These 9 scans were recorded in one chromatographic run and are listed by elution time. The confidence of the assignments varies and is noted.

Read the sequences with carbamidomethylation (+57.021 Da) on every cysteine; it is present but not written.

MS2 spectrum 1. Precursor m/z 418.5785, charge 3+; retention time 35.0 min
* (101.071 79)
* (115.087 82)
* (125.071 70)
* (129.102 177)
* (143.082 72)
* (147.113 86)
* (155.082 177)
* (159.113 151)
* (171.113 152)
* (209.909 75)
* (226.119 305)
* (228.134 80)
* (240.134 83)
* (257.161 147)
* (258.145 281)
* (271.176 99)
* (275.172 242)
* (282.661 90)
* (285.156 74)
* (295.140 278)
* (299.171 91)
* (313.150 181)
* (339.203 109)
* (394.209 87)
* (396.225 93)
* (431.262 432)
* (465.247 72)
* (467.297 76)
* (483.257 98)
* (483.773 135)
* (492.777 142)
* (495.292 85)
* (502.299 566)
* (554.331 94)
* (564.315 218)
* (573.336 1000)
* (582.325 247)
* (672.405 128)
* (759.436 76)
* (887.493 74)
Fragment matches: none made
Leading candidate: not identified

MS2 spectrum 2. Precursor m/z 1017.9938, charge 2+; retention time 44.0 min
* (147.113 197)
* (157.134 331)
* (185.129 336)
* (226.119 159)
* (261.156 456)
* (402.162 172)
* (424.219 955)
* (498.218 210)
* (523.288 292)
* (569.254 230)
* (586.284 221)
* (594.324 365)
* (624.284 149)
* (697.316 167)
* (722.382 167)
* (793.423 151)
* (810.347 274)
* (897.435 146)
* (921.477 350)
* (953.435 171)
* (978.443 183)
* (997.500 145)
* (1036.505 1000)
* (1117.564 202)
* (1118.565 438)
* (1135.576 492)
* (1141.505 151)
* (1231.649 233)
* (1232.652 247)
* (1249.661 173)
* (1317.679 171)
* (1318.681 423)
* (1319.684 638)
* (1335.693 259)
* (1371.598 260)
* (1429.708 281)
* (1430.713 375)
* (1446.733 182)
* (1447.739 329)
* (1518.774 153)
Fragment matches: none made
Leading candidate: unassigned

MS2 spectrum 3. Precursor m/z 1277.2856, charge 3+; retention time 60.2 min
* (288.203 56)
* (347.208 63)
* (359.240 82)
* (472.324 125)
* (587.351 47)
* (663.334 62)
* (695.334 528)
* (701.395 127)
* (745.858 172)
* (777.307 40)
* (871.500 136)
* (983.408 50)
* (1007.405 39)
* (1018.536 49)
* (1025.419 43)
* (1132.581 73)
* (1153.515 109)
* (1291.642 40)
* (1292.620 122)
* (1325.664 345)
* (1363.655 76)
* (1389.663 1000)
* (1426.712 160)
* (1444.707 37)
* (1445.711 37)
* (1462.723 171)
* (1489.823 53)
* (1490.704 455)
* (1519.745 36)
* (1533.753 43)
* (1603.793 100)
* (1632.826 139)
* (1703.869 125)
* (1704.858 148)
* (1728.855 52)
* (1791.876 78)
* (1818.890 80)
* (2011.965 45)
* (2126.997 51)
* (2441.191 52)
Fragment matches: none made
Leading candidate: unassigned

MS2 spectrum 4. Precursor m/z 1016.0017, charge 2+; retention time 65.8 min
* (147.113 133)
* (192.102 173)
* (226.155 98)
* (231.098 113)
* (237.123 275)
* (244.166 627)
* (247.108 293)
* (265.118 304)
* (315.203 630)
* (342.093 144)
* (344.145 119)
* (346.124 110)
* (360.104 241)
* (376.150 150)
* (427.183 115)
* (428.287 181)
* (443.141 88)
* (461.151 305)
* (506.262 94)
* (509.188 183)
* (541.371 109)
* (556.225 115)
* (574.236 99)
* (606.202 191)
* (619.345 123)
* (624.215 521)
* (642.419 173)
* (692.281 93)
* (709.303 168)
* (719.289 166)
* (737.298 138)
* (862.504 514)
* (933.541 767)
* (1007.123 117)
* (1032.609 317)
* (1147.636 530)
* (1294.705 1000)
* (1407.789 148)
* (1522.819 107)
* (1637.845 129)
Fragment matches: none made
Leading candidate: none found

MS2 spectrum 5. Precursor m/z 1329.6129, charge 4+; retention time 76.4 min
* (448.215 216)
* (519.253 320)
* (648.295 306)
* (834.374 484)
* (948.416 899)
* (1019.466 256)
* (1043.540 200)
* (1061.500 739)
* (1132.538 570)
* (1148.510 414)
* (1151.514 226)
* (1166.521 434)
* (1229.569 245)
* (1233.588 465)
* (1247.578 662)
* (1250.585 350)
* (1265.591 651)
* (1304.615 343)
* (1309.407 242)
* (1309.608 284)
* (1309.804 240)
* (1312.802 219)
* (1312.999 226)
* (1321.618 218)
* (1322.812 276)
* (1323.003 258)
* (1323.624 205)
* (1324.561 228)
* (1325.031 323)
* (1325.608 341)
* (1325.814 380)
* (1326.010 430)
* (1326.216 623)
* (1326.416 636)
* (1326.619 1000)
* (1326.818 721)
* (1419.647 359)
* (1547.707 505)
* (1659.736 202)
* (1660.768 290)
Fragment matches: none made
Leading candidate: no peptide assigned

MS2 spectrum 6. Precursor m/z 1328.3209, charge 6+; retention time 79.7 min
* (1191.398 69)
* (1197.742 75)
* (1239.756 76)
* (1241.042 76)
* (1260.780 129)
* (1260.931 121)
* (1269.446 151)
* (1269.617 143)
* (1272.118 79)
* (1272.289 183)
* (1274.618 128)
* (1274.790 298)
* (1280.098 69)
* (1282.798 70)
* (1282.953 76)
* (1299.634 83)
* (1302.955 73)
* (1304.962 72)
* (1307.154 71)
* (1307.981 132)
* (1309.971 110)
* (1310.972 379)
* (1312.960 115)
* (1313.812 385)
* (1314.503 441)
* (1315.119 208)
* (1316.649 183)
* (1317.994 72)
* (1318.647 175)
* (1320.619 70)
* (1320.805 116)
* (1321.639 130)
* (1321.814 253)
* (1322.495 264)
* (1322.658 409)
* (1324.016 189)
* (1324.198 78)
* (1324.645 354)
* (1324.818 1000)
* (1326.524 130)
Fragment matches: none made
Leading candidate: no peptide assigned

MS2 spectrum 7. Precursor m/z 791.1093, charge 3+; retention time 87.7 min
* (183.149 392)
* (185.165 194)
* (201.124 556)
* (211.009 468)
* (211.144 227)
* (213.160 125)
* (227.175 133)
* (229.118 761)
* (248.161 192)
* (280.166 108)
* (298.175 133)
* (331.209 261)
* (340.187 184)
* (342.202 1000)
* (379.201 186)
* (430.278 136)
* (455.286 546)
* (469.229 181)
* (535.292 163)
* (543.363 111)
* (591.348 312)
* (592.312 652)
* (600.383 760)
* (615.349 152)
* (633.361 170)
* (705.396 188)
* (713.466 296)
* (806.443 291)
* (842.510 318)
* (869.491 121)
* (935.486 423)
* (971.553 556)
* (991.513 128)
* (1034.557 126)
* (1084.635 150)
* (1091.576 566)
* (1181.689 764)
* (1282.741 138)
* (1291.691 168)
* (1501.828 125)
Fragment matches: none made
Leading candidate: unassigned
A peptide near this m/z would explain some peaks: LVTYGVVSGDVTPIEEIGLVGVR/3 at m/z 791.44, with b2 213.16, y3 331.21, y4 430.28, y5 543.36, y6 600.38, b6 633.36, y7 713.47, y8 842.51, y9 971.55, b10 991.51, y10 1084.64, y11 1181.69, y12 1282.74

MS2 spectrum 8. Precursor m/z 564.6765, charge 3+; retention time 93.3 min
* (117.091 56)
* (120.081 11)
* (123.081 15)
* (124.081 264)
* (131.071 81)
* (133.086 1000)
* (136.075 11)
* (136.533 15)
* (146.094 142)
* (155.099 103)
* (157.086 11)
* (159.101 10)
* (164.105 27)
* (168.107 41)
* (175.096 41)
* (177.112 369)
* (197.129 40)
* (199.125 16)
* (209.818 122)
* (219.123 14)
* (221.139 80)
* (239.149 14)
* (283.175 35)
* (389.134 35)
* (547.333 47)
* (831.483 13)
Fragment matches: none made
Leading candidate: not identified

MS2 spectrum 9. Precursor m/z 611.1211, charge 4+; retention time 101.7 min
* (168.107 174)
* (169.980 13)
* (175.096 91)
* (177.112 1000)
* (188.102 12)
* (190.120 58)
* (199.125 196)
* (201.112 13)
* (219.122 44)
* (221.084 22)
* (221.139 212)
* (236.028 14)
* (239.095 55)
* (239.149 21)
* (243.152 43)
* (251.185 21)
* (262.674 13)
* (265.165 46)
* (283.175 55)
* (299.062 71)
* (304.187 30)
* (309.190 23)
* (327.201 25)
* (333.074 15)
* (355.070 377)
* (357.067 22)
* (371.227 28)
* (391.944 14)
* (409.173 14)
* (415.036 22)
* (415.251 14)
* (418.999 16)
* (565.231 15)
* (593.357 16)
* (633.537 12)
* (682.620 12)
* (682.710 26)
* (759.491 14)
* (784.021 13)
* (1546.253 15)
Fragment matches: none made
Leading candidate: unidentified

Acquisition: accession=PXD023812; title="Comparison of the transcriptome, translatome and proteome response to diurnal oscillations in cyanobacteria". Organism: Synechocystis sp. PCC 6803 substr. GT-I. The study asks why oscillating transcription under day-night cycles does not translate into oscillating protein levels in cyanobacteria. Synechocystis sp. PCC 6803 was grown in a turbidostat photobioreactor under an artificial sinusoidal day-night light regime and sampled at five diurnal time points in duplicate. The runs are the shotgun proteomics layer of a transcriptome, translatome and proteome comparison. Recorded for this sample: strain: PCC 6803 substrain GT-I; material: cells; medium: BG-11; setting: turbidostat photobioreactor, artificial day-night light regime, 7% CO2. Digested with trypsin. Instrument used: Q Exactive HF. Fragmentation used: HCD.